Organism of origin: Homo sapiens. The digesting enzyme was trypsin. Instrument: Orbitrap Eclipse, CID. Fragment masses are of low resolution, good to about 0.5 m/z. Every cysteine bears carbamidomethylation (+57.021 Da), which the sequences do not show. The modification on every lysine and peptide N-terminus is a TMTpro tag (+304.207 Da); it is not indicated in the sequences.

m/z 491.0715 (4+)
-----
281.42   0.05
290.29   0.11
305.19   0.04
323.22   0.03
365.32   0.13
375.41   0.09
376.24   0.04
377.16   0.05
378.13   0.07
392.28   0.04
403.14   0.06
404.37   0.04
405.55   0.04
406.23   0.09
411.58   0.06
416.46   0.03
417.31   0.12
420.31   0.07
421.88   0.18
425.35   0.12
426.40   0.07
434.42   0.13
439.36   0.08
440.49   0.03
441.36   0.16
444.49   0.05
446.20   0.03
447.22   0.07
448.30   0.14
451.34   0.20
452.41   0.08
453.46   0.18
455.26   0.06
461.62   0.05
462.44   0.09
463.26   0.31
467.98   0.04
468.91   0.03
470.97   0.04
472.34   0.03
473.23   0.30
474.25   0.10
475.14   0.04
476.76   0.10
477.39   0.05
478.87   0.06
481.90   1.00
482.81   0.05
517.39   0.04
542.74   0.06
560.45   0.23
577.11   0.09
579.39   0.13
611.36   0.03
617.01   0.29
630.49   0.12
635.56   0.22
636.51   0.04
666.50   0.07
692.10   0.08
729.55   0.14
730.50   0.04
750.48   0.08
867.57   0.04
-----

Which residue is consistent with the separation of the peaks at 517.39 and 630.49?
The residue matching the gap of 113.10 is leucine or isoleucine (L/I), residue mass 113.08.

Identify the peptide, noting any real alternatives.
1. VLLVLELQGLQK	99%

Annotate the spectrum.
y2++ (290.29), y4++ (375.41), y1 (451.34), y1 M+1 (452.41), b2 (517.39), y7++ (560.45), y2 (579.39), y8++ (617.01), b3 (630.49), b9++ (635.56), y9++ (666.50), b10++ (692.10), b4 (729.55), b4 M+1 (730.50)